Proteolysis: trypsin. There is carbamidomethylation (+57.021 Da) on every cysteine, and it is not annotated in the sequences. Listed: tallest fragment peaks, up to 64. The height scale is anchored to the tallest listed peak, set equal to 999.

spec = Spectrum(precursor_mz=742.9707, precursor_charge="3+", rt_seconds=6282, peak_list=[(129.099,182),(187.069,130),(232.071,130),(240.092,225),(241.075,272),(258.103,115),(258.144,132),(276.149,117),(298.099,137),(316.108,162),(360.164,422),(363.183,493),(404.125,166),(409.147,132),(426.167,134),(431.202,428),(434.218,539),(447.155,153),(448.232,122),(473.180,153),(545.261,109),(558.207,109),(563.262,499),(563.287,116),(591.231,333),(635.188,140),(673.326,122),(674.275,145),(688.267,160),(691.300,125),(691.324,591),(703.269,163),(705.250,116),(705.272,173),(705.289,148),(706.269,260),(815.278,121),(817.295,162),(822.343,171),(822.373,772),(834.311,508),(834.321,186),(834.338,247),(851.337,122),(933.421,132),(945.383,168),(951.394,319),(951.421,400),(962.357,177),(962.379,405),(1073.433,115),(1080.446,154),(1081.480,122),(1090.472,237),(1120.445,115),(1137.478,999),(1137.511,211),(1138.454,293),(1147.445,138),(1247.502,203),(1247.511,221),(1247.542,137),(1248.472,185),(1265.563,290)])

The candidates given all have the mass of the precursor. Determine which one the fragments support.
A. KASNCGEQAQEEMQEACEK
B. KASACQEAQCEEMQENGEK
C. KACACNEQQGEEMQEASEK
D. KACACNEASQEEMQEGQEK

C fits best. Tally of matched b and y ions: 0 for A, 0 for B, 16 for C and 6 for D.

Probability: 99%
Fragment assignments: y2 (276.149), y3 (363.183), y4 (434.218), y5 (563.262), y6 (691.324), y7 (822.373), y8 (951.421), y9 (1080.446), y10 (1137.478), b3 (360.164), b4 (431.202), b5 (591.231), b6 (705.289), b7 (834.321), b8 (962.379), b10 (1147.445), b12++ (703.269), y2-H2O (258.144), y5-H2O (545.261), y6-H2O (673.326), y10-NH3 (1120.445), y11-H2O (1247.511), y11-NH3 (1248.472), b6-NH3 (688.267), b7-NH3 (817.295), b7-NH3++ (409.147), b8-NH3++ (473.180), b9-NH3 (1073.433), int(GE) (187.069), int(GEEM) (447.155)